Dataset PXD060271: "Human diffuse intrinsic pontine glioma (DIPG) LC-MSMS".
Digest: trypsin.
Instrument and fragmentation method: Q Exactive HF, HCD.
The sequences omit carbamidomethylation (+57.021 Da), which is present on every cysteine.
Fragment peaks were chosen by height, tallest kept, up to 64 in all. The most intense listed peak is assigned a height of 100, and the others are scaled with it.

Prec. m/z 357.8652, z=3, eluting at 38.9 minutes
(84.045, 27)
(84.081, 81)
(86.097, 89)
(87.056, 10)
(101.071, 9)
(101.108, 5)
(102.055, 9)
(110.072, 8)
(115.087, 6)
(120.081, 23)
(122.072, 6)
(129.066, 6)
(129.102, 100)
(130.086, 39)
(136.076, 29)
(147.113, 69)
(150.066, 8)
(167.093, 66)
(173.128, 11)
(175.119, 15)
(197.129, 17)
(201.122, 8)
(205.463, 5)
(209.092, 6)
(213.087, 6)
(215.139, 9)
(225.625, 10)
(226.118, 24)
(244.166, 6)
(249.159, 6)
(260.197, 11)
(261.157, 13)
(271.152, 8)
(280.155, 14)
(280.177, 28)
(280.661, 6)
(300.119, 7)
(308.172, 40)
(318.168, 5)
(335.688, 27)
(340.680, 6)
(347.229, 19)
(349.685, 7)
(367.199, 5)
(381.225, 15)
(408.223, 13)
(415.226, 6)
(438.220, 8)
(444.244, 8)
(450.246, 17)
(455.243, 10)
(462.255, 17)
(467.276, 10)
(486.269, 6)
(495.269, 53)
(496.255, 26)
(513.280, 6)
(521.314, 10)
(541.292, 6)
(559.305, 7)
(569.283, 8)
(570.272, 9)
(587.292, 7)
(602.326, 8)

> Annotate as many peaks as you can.
147.113 y1+
260.197 y2+
347.229 y3+
462.255 y4+
559.305 y5+
280.155 y5++
415.226 y7++
513.280 b4+
129.102 y1-H2O+
130.086 y1-NH3+
444.244 y4-H2O+
541.292 y5-H2O+
271.152 y5-H2O++
381.225 b3-H2O+
495.269 b4-H2O+
496.255 b4-NH3+
102.055 a1+
215.139 a2+
300.119 int(PDS)
84.045 Imm-E-H2O
84.081 Imm-K-NH3
86.097 Imm-L/I
87.056 Imm-N
101.108 Imm-K

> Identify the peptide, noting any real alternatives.
EIRNPDSLK, 0.99